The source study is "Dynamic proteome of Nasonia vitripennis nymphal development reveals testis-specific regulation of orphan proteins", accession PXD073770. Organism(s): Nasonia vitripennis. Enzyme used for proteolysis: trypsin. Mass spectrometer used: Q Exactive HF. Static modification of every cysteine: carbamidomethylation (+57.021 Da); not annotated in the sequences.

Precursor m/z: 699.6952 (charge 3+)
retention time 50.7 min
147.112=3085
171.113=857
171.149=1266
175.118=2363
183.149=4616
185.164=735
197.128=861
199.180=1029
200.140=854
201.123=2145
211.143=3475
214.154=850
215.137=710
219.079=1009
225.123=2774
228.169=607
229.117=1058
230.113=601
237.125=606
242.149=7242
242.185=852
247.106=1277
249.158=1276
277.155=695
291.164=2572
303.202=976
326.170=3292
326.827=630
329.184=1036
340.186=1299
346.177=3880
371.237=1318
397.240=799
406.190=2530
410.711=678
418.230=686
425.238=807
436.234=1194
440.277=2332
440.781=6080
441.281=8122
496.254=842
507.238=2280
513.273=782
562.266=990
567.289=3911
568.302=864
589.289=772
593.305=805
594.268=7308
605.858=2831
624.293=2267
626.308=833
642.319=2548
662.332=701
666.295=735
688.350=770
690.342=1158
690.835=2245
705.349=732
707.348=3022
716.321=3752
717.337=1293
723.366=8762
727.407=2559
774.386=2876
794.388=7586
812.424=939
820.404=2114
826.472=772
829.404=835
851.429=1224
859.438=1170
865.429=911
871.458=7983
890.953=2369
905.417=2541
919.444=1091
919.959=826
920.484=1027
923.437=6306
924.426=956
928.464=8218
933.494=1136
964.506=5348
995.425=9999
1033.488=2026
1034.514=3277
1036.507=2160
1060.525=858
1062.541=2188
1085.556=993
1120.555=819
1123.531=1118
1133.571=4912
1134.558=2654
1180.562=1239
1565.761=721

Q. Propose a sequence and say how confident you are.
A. LQPGPKEDVPLESLSTN(deam)GSK
Match confidence: firm, 99%

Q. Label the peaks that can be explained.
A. 928.464 -> y18 2+, 794.388 -> y8, 594.268 -> y6, 242.149 -> b2, 923.437 -> y9, 964.506 -> b9, 1133.571 -> y11, 567.289 -> y11 2+, 147.112 -> y1, 707.348 -> y7, 225.123 -> b2-NH3, 291.164 -> y3, 905.417 -> y9-H2O, 406.190 -> y4, 507.238 -> y5, 624.293 -> internal PGPKED, 1036.507 -> y10, 340.186 -> internal PLE, 851.429 -> y16 2+, 865.429 -> b8, 214.154 -> a2, 919.959 -> y18-NH3 2+, 425.238 -> internal DVPL